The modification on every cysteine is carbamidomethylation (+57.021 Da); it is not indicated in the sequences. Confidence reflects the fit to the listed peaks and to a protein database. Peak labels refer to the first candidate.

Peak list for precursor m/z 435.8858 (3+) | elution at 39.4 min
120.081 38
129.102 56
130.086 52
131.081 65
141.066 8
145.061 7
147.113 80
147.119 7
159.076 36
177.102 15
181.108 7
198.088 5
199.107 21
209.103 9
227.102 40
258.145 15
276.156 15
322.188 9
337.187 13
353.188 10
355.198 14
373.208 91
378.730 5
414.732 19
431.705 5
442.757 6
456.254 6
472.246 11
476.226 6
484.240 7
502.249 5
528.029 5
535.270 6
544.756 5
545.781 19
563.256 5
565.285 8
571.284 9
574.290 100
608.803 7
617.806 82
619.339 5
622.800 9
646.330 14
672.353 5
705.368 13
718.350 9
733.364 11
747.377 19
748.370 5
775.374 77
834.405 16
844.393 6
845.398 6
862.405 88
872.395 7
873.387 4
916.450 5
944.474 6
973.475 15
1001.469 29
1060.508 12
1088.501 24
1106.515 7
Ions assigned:
147.113  y1 +K
276.156  y2 +E
373.208  y3 +P
502.249  y4 +E
672.353  y6 +GL
414.732  y7^2+ +R
472.246  y8^2+ +D
545.781  y9^2+ +F
574.290  y10^2+ +G
617.806  y11^2+ +S
159.076  b2 +AS
129.102  y1-18
130.086  y1-17
258.145  y2-18
355.198  y3-18
484.240  y4-18
565.285  y10-18^2+
608.803  y11-18^2+
141.066  b2-18
198.088  b3-18
131.081  a2
145.061  internal SG
199.107  internal EP-28
227.102  internal EP
456.254  internal RGLE
476.226  internal GFDR
120.081  immonium F
Hits:
  ASGFDRGLEPEK (prob. 0.99)
Modified residues: none; Bonds covered: 10 of 11; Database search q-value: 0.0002; Residues whose order the peaks leave open: G7-L8

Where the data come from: The sample is from Trichoplusia ni. Sample conditions: strain: High Five cells; material: purified recombinant human UBR4/KCMF1/CALM1 complex with copurified insect proteins; extract: HisTrap affinity and size-exclusion purification. The peptides result from digestion with trypsin. The peptide ions were fragmented by HCD; the mass spectrometer was Orbitrap Exploris 480.